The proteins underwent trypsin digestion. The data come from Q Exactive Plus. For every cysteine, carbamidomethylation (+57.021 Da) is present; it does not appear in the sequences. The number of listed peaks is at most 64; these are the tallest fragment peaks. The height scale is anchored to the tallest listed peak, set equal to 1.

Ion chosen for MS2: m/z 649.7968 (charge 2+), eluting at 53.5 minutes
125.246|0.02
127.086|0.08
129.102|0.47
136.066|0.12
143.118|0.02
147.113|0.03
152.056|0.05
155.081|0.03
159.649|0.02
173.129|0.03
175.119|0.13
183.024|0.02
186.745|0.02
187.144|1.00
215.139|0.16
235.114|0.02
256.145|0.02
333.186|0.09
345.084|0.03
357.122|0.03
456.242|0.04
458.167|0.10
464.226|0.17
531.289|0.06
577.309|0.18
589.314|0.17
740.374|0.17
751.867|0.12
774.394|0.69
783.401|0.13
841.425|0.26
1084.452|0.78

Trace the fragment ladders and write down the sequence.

Precursor at m/z 649.7968 and 2+, hence neutral mass 1297.579 Da.

y series | from C-terminus | start H2O + H+ (19.018):
y1 175.119: +156.101 = R
y3 333.186: +158.067 = a gap that could be A + S, or G + T
y4 464.226: +131.040 = M
y5 577.309: +113.083 = L/I
y6 740.374: +163.065 = Y
y7 841.425: +101.051 = T
y8 1084.452: +243.027 = Y(+79.97)
Spacing between the final y ion and MH+: 214.13 = a gap that could be L/I + T

Take a proton (1.007) as the start and read the b series from the N-terminus:
b2 215.139: +214.132 = a gap that could be L/I + T
b3 458.167: +243.028 = Y(+79.97)

These singly charged ions give only part of the sequence: [214.132 Da]Y(+79.97)TYLM[158.067 Da]R. Each L may be isoleucine.

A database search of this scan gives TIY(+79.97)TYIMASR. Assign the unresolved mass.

214.132 = TI (calculated 214.132)
158.067 = AS (calculated 158.069)
Total: 1297.578 Da calculated, 1297.579 Da from the precursor.

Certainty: 0.99
Labelled peaks: {"187.144": "a2", "1084.452": "y8", "841.425": "y7", "577.309": "y5", "464.226": "y4", "740.374": "y6", "215.139": "b2", "175.119": "y1", "458.167": "b3", "333.186": "y3", "357.122": "int. IY(+79.97)", "345.084": "int. Y(+79.97)T"}